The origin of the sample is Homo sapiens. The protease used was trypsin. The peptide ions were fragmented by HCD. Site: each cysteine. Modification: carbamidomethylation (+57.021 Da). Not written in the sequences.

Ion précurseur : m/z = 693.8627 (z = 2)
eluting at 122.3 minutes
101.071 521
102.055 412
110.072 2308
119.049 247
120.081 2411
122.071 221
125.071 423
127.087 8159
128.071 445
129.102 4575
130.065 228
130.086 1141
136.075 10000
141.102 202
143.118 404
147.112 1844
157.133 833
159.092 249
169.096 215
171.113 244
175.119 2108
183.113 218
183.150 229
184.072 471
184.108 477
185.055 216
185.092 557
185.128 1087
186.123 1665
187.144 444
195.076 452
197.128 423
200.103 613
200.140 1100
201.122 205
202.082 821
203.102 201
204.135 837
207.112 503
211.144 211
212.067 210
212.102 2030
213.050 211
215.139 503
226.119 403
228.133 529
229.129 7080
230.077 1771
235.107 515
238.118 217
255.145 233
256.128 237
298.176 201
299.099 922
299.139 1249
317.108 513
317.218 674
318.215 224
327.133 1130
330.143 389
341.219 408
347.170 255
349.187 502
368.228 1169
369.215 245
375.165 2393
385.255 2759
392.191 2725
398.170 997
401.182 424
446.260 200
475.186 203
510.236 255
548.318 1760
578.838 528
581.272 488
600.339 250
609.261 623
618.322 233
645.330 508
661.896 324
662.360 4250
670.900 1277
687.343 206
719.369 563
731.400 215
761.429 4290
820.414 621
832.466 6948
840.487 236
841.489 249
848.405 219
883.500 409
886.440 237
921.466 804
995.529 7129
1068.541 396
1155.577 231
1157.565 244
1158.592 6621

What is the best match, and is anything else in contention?
#1 (carb)-GKYYAVNYPLR 0.98

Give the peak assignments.
175.119 [y1 +R], 385.255 [y3 +PL], 548.318 [y4 +Y], 662.360 [y5 +N], 761.429 [y6 +V], 832.466 [y7 +A], 995.529 [y8 +Y], 1158.592 [y9 +Y], 229.129 [b2 +(carb)-GK], 392.191 [b3 +Y], 368.228 [y3-17], 645.330 [y5-17], 212.102 [b2-17], 375.165 [b3-17], 609.261 [b5-17], 143.118 [internal AV-28], 171.113 [internal AV], 183.150 [internal PL-28], 207.112 [internal YA-28], 211.144 [internal PL], 235.107 [internal YA], 299.139 [internal YY-28], 327.133 [internal YY], 398.170 [internal YYA], 136.075 [immonium Y]

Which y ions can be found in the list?
y1, y3, y4, y5, y6, y7, y8 and y9.